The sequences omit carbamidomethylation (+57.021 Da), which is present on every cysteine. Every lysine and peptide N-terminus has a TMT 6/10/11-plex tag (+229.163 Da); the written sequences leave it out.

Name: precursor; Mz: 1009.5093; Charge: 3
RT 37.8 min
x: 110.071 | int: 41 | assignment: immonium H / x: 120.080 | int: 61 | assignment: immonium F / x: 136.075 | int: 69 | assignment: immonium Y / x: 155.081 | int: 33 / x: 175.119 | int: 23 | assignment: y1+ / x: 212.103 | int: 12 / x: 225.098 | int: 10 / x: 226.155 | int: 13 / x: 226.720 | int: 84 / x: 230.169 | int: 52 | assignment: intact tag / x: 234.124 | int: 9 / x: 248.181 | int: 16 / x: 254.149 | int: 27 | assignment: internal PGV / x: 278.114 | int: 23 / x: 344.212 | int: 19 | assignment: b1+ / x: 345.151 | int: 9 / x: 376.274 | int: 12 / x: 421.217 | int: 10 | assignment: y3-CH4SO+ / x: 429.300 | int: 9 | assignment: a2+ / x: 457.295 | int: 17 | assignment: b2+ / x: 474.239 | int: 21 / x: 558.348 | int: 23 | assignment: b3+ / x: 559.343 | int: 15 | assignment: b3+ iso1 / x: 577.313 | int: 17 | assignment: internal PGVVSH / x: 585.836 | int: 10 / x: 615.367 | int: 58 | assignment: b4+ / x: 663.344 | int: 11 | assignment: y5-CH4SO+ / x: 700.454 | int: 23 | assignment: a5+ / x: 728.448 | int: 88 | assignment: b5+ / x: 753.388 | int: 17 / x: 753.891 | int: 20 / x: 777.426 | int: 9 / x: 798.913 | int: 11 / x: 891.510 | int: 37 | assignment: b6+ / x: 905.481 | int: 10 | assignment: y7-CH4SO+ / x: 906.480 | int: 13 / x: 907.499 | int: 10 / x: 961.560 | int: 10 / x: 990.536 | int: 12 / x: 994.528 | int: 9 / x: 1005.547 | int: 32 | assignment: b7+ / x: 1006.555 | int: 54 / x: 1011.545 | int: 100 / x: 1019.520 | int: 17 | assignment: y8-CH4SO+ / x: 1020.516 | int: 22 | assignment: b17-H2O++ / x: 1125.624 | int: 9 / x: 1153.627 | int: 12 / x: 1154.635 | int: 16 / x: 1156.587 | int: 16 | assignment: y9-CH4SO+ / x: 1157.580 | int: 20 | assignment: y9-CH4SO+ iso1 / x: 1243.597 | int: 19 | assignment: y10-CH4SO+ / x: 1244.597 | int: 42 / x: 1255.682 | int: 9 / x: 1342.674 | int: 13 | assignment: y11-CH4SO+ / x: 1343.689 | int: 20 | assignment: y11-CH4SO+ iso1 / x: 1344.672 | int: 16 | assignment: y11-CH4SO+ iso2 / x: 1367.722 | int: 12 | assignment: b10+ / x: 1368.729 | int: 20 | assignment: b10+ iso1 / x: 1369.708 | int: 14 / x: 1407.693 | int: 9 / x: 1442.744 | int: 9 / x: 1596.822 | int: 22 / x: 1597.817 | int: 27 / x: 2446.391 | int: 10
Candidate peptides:
1) NLTGIYNFTNPGVVSHNEILEM(ox)YR: fairly high, 90%
Modified residues: oxidation on M22
Precursor error: -3.6 ppm
Explained intensity: 54%
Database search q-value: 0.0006
Precursor neutral mass: 3025.506 Da

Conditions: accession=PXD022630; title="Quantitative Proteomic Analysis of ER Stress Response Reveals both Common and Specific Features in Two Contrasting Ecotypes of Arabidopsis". Taxon: Arabidopsis thaliana. Sample conditions: material: whole seedlings. Digestion was done with trypsin. Acquisition: HCD on Q Exactive.